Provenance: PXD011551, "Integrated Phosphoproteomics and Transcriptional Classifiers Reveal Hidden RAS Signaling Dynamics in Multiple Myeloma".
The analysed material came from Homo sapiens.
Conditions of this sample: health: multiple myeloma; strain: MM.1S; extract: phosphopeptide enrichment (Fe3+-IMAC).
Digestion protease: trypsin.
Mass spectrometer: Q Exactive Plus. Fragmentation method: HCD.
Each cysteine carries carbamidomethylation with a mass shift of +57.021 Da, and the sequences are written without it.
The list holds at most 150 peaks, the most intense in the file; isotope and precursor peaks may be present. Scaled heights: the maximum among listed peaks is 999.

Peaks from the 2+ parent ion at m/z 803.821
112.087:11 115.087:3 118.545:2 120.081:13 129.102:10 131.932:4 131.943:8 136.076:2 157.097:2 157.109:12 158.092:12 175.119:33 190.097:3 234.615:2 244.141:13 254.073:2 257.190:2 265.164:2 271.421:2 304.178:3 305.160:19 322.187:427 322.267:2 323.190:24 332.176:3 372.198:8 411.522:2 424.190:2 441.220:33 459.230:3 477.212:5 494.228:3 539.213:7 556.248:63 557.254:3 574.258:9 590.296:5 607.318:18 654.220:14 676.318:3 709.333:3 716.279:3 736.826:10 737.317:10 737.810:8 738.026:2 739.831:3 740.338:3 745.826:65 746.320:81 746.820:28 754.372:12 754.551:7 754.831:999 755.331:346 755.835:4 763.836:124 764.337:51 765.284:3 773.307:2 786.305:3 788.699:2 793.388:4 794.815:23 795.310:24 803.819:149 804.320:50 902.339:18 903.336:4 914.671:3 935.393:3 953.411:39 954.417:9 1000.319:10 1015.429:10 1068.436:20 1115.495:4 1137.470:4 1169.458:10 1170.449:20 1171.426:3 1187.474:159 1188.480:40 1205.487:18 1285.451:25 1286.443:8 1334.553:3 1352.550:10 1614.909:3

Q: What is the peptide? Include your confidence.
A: RSQS[+79.9663]DCGELGDFR
ID confidence: 90%
Close rivals: RS[+79.9663]QSDCGELGDFR 5%
The peaks do not settle the modification site.

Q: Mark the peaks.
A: 112.087 [immonium R-NH3] | 120.081 [immonium F] | 157.109 [y1-H2O] | 158.092 [y1-NH3] | 175.119 [y1] | 244.141 [b2] | 304.178 [y2-H2O] | 305.160 [y2-NH3] | 322.187 [y2] | 323.190 [y2 iso1] | 372.198 [b3] | 441.220 [b4-H3PO4] | 477.212 [y8++] | 556.248 [b5-H3PO4] | 557.254 [b5-H3PO4 iso1] | 590.296 [y5-NH3] | 607.318 [y5] | 654.220 [b5] | 716.279 [b6-H3PO4] | 754.831 [precursor-H3PO4++] | 755.331 [precursor-H3PO4++ iso1] | 755.835 [precursor-H3PO4++ iso2] | 793.388 [y7] | 794.815 [precursor-H2O++] | 795.310 [precursor-H2O++ iso1] | 803.819 [precursor++] | 804.320 [precursor++ iso1] | 902.339 [b8-H3PO4] | 903.336 [b8-H3PO4 iso1] | 935.393 [y8-H2O] | 953.411 [y8] | 954.417 [y8 iso1] | 1000.319 [b8] | 1015.429 [b9-H3PO4] | 1068.436 [y9] | 1137.470 [y10-H3PO4] | 1187.474 [b11-H3PO4] | 1188.480 [b11-H3PO4 iso1] | 1285.451 [b11] | 1352.550 [y12-H3PO4]

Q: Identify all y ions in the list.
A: y1, y2, y5, y7, y8 and y9.

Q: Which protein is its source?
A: CapZ-interacting protein (RCSD1, Q6JBY9), residues 176 to 188.